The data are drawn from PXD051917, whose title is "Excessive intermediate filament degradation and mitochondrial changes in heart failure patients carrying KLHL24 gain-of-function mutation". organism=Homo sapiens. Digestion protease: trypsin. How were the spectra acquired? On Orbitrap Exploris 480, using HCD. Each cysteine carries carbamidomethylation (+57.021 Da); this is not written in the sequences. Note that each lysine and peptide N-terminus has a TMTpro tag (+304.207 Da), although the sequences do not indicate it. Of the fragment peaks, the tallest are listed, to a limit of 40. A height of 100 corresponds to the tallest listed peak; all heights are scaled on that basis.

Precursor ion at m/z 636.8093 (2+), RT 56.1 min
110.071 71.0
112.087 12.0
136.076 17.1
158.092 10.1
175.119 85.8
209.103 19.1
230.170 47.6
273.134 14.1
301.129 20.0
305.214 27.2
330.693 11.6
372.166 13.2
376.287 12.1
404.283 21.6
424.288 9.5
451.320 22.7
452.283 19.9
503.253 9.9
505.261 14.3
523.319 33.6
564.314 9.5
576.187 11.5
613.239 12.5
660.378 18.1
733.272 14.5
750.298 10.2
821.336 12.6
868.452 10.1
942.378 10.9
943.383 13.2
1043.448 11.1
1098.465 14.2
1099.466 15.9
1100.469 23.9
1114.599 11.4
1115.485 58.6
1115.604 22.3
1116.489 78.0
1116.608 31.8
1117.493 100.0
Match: FAHYCDR - confident, 98%
Calculated monoisotopic mass: 1271.6042 Da
Intensity explained: 39%
Bond coverage: 4 of 6
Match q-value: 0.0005
Source protein: Histone-lysine N-methyltransferase SMYD1 (SMYD1, Q8NB12)
Protein positions: 70-76
Order not shown by the fragments: Y4-D6
Marked peaks: 110.071 is Imm-H, 112.087 is Imm-R-17, 136.076 is Imm-Y, 158.092 is y1-17, 175.119 is y1, 305.214 is intact tag, 372.166 is int AHY, 424.288 is a1, 452.283 is b1, 523.319 is b2, 576.187 is int HYCD, 613.239 is y4, 660.378 is b3, 733.272 is y5-17, 750.298 is y5, 821.336 is y6